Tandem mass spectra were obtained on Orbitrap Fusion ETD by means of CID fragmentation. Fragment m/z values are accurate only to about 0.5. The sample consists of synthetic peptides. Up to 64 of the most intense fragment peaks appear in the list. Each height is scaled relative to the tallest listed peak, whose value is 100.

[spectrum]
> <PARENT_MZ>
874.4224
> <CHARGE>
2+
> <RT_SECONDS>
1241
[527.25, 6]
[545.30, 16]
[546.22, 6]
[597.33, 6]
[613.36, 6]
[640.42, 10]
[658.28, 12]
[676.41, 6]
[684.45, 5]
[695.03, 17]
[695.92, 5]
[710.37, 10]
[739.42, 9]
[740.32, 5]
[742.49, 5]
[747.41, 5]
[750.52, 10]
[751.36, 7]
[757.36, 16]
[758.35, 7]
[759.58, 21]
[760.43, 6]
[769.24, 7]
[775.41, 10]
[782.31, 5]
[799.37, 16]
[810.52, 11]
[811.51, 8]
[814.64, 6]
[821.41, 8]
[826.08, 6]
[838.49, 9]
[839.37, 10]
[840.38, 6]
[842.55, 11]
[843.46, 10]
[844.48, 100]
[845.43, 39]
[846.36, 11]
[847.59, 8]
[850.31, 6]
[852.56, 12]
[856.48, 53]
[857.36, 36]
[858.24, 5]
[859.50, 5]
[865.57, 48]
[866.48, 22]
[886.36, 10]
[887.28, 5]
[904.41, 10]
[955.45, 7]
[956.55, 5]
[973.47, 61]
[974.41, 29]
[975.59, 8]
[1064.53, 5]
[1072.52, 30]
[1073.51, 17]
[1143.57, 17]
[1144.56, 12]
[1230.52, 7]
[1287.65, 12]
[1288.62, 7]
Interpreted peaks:
545.30  y4
747.41  y6 +SD
844.48  y7 +P
973.47  y8 +E
1072.52  y9 +V
1143.57  y10 +A
1230.52  y11 +S
1287.65  y12 +G
695.03  y13^2 +T
759.58  y14^2 +E
676.41  b7
775.41  b8 +V
904.41  b9 +E
527.25  y4-H2O
955.45  y8-H2O
750.52  y14-H2O^2
658.28  b7-H2O
757.36  b8-H2O
886.36  b9-H2O
865.57  precursor-H2O^2
546.22  y4 M+1
758.35  b8-H2O M+1
845.43  y7 M+1
887.28  b9-H2O M+1
956.55  y8-H2O M+1
974.41  y8 M+1
1073.51  y9 M+1
1144.56  y10 M+1
1288.62  y12 M+1
Match: TEETGSAVEPSDEIKR (prob. 99%)
PTMs: none; Error: +1.7 ppm; Bond coverage: 10 of 15; Cleavage: one end was not made by the enzyme; Order not shown by the fragments: T1-E2, S11-D12, E13-R16